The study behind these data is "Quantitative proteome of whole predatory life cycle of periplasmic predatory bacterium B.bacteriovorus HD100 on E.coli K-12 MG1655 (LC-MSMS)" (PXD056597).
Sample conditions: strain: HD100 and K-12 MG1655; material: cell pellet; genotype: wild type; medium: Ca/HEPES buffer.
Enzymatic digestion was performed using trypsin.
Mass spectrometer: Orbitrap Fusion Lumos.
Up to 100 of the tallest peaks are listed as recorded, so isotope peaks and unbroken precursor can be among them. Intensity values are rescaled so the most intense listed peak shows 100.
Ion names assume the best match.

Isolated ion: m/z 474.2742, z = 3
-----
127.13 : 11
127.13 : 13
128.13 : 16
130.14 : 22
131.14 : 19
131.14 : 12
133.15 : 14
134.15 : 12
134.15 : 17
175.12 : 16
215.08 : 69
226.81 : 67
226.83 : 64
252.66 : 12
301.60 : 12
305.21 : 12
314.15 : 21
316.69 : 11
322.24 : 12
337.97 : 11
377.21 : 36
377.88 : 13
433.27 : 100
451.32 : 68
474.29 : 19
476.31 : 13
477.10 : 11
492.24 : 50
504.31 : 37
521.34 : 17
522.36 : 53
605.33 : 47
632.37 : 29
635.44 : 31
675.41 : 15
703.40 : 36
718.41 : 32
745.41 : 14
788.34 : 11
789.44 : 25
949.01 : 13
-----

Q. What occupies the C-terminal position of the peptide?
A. Residue: arginine (R).

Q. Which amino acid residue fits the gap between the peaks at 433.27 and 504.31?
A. The interval measures 71.04 and matches alanine (A), residue mass 71.04.

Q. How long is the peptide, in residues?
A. It contains 10 residues.

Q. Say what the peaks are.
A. 433.27 (b1), 492.24 (y4), 605.33 (y5), 504.31 (b2), 703.40 (b4), 377.21 (y3), 718.41 (y6), 632.37 (b3), 789.44 (y7), 130.14 (reporter), 131.14 (reporter), 134.15 (reporter), 175.12 (y1), 128.13 (reporter), 675.41 (a4), 133.15 (reporter), 127.13 (reporter), 476.31 (a2), 131.14 (reporter), 134.15 (reporter), 305.21 (tag ion), 127.13 (reporter)

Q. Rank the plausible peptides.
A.
1. [+304.2071]-QAQALLDTTR | very high, 99%